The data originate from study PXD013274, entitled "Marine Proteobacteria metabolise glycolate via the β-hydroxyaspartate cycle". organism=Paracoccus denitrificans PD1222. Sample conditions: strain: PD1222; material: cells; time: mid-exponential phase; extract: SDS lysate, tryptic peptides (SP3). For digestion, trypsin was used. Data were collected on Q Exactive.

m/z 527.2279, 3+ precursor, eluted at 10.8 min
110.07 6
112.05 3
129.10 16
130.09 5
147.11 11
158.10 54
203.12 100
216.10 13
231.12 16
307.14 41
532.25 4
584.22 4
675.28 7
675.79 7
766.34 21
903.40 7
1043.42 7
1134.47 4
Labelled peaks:
immonium H	110.07
y1-H2O	129.10
y1-NH3	130.09
y1	147.11
a2	203.12
int(SQ)	216.10
b2	231.12
y2	307.14
y12(2+)	675.28
y7	766.34
y8	903.40
y10	1134.47
Peptide call: MVSQC[Carbamidomethyl]AHGTVSDC[Carbamidomethyl]K, 90%
PTMs: carbamidomethylation on C5 and carbamidomethylation on C13
Molecular formula: C61H102N20O23S3
Calculated monoisotopic mass: 1578.6589 Da
Bonds covered: 6 of 13
Observed mass: 1578.662 Da